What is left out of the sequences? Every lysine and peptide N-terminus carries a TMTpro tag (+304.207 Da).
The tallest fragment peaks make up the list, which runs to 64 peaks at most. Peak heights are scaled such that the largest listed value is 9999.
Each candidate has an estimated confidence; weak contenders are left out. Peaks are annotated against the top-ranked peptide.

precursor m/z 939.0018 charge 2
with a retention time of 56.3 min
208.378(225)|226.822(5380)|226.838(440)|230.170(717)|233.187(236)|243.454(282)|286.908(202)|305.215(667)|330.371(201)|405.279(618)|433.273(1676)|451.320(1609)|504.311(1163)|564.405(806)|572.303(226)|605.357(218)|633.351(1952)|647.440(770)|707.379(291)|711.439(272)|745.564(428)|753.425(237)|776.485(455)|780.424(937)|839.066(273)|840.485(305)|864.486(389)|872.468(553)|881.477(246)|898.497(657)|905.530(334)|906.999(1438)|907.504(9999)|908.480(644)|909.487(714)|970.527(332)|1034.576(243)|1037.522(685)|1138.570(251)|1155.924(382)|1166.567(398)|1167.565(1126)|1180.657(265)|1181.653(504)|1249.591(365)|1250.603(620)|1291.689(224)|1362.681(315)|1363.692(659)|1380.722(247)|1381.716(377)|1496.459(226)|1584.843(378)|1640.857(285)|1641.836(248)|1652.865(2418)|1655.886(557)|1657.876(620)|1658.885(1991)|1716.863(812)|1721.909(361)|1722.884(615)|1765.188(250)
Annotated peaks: y1 +K (451.320); y2 +L (564.405); y3 +M[Oxidation] (711.439); y4 +E (840.485); b1 +Q (433.273); b2 +A (504.311); b3 +E (633.351); b4 +F (780.424); b5 +Q (908.480); b6 +E (1037.522); b7 +E (1166.567); y3-CH4SO (647.440); y4-CH4SO (776.485); y5-CH4SO (905.530); y7-CH4SO (1180.657); b9-CH4SO (1362.681); a1 (405.279); a3 (605.357); a7 (1138.570); precursor-CH4SO²⁺ (906.999); tag ion (305.215); b5 iso1 (909.487)
Peptide call: QAEFQEEM[Oxidation]LK
Posterior probability: 0.99
Lower-ranked matches: none
Molecular formula: C70[13C]14H135N15[15N]4O26S; Monoisotopic mass: 1875.9897 Da; Explained intensity: 32%; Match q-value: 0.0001; Protein match: OmpH protein (ompH, Q6MMX8); Protein positions: 86-95; Taxon: Bdellovibrio bacteriovorus; Observed mass: 1875.989 Da

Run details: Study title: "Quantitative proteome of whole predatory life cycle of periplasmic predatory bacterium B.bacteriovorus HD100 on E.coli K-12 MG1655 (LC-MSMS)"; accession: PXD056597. Organism(s): Bdellovibrio bacteriovorus HD100. The sample: strain: HD100 and K-12 MG1655; material: cell pellet; genotype: wild type; medium: Ca/HEPES buffer. Protease: trypsin. The mass spectrometer was Orbitrap Fusion Lumos.